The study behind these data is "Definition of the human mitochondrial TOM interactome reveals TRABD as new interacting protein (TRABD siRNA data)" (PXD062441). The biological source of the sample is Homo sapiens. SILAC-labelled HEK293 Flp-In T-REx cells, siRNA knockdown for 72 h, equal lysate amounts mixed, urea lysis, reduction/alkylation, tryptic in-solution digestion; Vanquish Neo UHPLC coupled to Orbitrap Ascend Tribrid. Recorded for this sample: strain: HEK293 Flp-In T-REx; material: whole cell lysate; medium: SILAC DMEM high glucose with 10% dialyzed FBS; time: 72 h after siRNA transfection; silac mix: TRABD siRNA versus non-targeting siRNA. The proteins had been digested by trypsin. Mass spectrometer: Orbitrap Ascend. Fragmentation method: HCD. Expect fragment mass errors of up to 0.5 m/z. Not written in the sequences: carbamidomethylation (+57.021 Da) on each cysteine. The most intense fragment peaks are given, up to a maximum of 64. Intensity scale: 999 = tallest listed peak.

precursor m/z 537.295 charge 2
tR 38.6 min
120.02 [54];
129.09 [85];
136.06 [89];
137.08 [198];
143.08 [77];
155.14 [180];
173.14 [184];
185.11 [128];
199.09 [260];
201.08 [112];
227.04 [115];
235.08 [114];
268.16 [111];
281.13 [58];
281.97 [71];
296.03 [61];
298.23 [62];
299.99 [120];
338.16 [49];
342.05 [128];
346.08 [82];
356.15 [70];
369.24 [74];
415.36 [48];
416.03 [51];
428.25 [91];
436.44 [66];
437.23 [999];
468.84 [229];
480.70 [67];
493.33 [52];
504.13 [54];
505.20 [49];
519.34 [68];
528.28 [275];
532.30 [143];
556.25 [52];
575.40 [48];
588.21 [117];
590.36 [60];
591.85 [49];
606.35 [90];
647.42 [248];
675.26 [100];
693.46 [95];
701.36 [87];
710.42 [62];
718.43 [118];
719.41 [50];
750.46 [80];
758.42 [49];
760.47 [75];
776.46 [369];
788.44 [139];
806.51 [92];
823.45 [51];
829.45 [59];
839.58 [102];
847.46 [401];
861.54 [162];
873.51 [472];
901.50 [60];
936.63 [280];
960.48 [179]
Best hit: LIEQYELR(+10)
Certainty: 0.99
Modified residues: a heavy SILAC label on R8
Chemical formula: C42[13C]6H78N8[15N]4O15
Intensity explained: 34%
Taxon: Homo sapiens
Order taken from the database: none
Peak labels:
847.46  y_6
776.46  b_6
528.28  prec-18(2+)
199.09  a_2
647.42  b_5
960.48  y_7
861.54  a_7
185.11  y_1
718.43  y_5
136.06  immonium Y
701.36  y_5-17
356.15  b_3
480.70  y_7(2+)
298.23  y_2
590.36  y_4
829.45  y_6-18
281.13  y_2-17
719.41  y_5 isotope
338.16  b_3-18
758.42  b_6-18